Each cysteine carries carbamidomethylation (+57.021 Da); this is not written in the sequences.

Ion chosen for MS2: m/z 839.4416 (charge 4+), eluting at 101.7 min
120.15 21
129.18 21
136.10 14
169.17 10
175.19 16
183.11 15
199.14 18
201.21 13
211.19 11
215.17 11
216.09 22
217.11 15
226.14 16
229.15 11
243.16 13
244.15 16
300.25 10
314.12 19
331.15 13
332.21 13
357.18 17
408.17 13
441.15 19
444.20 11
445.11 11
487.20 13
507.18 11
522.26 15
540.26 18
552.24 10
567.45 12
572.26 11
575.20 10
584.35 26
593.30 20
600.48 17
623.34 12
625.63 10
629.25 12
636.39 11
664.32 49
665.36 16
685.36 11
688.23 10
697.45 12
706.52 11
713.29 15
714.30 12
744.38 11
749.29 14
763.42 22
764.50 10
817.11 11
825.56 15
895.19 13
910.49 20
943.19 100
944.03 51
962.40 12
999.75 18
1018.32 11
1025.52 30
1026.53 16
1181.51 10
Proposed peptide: NTDIMIEPTLEVIPN[Deamidated]SVSSITHHQLPAALGR
How sure: probable, 85%
PTMs: deamidation on N15 | Chemical formula: C146H240N40O48S | Monoisotopic mass: 3353.7289 Da | Protein: Uncharacterized protein (SPN3US_0031, G5DEC4) | Position in protein: 401-431 | Protein's organism: Salmonella phage
Annotated peaks: y18++ 943.19; y6 584.35; b2 216.09; b3-NH3 314.12; b2-NH3 199.14; y5++ 244.15; y1 175.19; y8 825.56; b3 331.15; y17++ 895.19; y5 487.20; y7 697.45; y9 962.40; b4 444.20; b6 688.23; b5 575.20

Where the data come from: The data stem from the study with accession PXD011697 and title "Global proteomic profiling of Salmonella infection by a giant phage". The sample comes from Salmonella phage SPN3US. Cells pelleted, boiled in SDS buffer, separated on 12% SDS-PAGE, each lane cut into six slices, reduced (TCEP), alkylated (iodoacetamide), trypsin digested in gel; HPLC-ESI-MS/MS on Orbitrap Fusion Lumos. Sample details: material: cells; medium: M9CA medium with glucose. Protease used: trypsin. MS used: Orbitrap Fusion Lumos. Low-resolution MS/MS; allow 0.5 m/z on fragment masses.